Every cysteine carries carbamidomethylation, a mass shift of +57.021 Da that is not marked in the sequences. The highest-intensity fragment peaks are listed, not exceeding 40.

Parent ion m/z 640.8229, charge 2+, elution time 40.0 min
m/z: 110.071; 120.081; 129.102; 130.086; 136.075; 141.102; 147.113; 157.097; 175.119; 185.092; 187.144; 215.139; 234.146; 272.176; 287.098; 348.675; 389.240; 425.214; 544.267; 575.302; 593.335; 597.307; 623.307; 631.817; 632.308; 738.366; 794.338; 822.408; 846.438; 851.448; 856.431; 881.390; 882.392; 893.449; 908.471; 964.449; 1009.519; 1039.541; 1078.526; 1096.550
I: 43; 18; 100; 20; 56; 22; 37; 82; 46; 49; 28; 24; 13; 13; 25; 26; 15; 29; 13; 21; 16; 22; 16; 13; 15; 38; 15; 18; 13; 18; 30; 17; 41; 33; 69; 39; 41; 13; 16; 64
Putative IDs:
1. SPSTGLYAN(deam)LEK	confident
PTMs: deamidation on N9
Molecular formula: C56H89N13O21
Calculated mass: 1279.6296 Da
Share of listed intensity explained: 54%
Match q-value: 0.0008
Source protein: NAD-dependent protein deacetylase sirtuin-2 (Sirt2, Q8VDQ8)
Taxon: Mus musculus
Matched peaks: 129.102: y1-H2O, 157.097: a2, 908.471: y8, 1096.550: y10, 136.075: immonium Y, 185.092: b2, 1009.519: y9, 738.366: y6, 147.113: y1, 597.307: y11^2, 575.302: y5, 130.086: y1-NH3, 851.448: y7, 389.240: y3, 632.308: precursor-NH3^2, 631.817: precursor-H2O^2

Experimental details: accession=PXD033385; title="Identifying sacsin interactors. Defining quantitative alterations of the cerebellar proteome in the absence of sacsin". The study covers Homo sapiens and Mus musculus. The sample: strain: C57BL/6; material: cerebellum; genotype: Sacs knockout; extract: whole tissue lysate (8 M urea); method: Orbitrap Exploris 480. The protease used was trypsin. Fragmentation: HCD.